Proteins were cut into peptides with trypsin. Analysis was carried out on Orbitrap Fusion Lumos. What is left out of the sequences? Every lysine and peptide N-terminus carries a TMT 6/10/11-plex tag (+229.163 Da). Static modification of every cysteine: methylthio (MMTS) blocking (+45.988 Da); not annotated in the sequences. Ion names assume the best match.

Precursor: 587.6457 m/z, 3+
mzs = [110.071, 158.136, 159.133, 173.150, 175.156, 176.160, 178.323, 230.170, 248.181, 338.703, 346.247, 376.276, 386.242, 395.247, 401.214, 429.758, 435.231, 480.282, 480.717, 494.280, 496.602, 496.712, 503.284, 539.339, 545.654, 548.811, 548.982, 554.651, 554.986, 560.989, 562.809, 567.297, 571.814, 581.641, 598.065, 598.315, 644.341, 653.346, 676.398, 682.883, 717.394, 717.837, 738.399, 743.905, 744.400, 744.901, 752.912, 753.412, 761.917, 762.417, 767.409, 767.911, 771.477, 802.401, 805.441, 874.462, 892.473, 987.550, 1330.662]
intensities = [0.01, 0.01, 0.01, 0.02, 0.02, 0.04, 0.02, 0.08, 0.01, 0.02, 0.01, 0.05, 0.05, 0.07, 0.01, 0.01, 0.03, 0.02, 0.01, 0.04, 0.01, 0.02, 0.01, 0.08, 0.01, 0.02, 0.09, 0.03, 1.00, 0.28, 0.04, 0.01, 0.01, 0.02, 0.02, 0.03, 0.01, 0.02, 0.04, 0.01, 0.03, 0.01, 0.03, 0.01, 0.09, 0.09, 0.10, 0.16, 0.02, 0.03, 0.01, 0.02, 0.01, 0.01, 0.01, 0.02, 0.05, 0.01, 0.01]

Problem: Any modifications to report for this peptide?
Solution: Yes. The peptide carries the following: phosphorylation on S1.

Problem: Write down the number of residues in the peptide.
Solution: Residues: 8.

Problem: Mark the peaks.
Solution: y1 +K at 376.276; y2 +Y at 539.339; y3 +H at 676.398; y3++ at 338.703; y4 +E at 805.441; y5 +S at 892.473; y7++ +KD at 682.883; b3++ +S(ph)KD at 435.231; y5-H2O at 874.462; b3-H3PO4 at 771.477; b3-H3PO4++ at 386.242; b4-H3PO4++ at 429.758; b5-H3PO4 at 987.550; b5-H3PO4++ at 494.280; b6-H3PO4++ at 562.809; b7-H3PO4++ at 644.341; precursor-H3PO4+++ at 554.986; precursor-H2O+++ at 581.641; imm. H at 110.071; cleaved tag at 230.170

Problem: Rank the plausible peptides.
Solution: S(ph)KDSEHYK
Chance of being right: 0.99

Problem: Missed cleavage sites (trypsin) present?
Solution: Missed sites: 1, after K2.

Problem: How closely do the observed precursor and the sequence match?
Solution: The calculated value is m/z 587.6444, and the resulting error is +2.2 ppm.